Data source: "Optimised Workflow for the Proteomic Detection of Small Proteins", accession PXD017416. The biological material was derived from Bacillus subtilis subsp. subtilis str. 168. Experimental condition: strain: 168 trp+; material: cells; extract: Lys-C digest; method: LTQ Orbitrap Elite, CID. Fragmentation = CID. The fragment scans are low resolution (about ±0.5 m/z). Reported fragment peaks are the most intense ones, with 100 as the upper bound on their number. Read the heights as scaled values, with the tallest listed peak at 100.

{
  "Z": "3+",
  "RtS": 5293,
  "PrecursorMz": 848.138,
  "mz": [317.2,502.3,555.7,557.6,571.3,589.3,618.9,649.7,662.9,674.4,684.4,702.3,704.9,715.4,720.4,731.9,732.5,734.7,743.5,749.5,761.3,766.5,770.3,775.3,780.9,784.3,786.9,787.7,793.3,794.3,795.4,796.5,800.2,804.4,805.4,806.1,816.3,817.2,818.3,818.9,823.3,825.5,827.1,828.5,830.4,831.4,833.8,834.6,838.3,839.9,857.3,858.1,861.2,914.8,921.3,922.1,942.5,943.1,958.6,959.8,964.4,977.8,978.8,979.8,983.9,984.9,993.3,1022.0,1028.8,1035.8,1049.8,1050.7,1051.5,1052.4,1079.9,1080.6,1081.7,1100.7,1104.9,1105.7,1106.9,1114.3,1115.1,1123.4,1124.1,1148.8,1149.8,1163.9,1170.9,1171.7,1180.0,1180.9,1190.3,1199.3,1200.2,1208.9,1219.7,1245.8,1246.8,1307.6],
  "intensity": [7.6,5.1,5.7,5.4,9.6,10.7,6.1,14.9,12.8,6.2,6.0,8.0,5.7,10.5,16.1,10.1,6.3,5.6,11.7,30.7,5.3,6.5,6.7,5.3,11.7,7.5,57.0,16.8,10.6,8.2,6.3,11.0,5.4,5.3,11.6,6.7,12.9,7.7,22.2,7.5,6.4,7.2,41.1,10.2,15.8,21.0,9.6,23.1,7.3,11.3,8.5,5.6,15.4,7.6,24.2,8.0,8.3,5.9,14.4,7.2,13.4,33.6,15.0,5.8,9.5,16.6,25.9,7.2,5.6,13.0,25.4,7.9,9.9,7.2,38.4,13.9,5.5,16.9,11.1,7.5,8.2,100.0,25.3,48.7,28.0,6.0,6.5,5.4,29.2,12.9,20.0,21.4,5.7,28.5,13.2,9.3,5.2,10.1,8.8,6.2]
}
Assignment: ALLSGFLKPRVDSTVNEVNAGGVAK
Match confidence: 0.99
Modifications: none
Chemical formula: C112H188N32O35
Monoisotopic mass: 2541.3915 Da
Intensity explained: 31%
From protein: D-3-phosphoglycerate dehydrogenase (serA, P35136)
Residues: 366-390
Species: Bacillus subtilis
Stretches of unproven order: A1-L2, P9-D12, S13-V15, N16-E17, A20-G22, V23-K25
Fragment annotation: y23+++ at 786.9, y22++ at 1123.4, y21++ at 1079.9, y19++ at 977.8, y22+++ at 749.5, y18++ at 921.3, y23++ at 1180.0, y21+++ at 720.4, b8 at 830.4, b12++ at 649.7, y10 at 958.6, b18++ at 964.4, b6 at 589.3, b15++ at 793.3, y8 at 715.4, y13 at 1245.8, y20++ at 1051.5, y13 13C at 1246.8, y17++ at 857.3, b7 at 702.3, y3 at 317.2, y10 13C at 959.8, y6 at 502.3